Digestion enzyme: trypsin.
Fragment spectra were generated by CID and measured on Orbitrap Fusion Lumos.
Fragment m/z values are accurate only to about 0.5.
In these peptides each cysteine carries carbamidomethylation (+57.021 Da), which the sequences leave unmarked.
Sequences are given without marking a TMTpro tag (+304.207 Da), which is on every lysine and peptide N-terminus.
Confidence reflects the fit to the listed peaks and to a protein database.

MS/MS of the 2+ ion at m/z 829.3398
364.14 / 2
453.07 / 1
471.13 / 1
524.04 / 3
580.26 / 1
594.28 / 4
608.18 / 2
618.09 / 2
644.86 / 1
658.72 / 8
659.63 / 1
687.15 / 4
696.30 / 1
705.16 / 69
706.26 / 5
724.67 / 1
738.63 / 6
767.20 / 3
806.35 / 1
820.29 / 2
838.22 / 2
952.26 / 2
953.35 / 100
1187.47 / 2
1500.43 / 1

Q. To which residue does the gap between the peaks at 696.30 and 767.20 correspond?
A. Peak-to-peak difference 70.90; matches alanine (A), residue mass 71.04.

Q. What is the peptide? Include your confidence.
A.
1. CCAAADPHECY 99%

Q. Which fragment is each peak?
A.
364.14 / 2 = unassigned
453.07 / 1 = y3-H2O+
471.13 / 1 = y3+
524.04 / 3 = unassigned
580.26 / 1 = unassigned
594.28 / 4 = b8++
608.18 / 2 = y4+
618.09 / 2 = unassigned
644.86 / 1 = unassigned
658.72 / 8 = b9++
659.63 / 1 = unassigned
687.15 / 4 = y5-H2O+
696.30 / 1 = b3+
705.16 / 69 = y5+
706.26 / 5 = y5+ 13C
724.67 / 1 = unassigned
738.63 / 6 = b10++
767.20 / 3 = b4+
806.35 / 1 = unassigned
820.29 / 2 = unassigned
838.22 / 2 = unassigned
952.26 / 2 = unassigned
953.35 / 100 = b6+
1187.47 / 2 = b8+
1500.43 / 1 = unassigned

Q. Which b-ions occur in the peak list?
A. b3, b4, b6, b8, b9 and b10.

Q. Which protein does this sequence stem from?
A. Albumin (ALB, P02768), residues 384 to 394.